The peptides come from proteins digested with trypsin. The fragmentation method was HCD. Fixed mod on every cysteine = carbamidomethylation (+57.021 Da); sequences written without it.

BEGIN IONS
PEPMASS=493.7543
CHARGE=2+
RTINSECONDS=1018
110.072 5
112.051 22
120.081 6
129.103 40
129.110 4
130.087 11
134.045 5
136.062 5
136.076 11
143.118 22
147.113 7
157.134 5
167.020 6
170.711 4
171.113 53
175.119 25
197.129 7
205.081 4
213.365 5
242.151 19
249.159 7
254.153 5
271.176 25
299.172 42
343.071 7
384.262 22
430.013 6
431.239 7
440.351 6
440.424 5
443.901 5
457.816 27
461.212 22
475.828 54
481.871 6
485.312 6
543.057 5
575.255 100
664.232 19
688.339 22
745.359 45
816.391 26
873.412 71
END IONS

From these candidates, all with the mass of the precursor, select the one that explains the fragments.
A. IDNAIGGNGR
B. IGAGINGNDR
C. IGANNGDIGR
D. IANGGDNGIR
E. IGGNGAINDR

Best fit: B
In terms of matched b and y ions, the counts are 2 for A, 10 for B, 6 for C, 4 for D and 4 for E.

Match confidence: high, 99%
Fragment ions:
  175.12 y1
  461.21 y4
  575.26 y5
  688.34 y6
  745.36 y7
  816.39 y8
  873.41 y9
  171.11 b2
  242.15 b3
  299.17 b4
  143.12 a2
  271.18 a4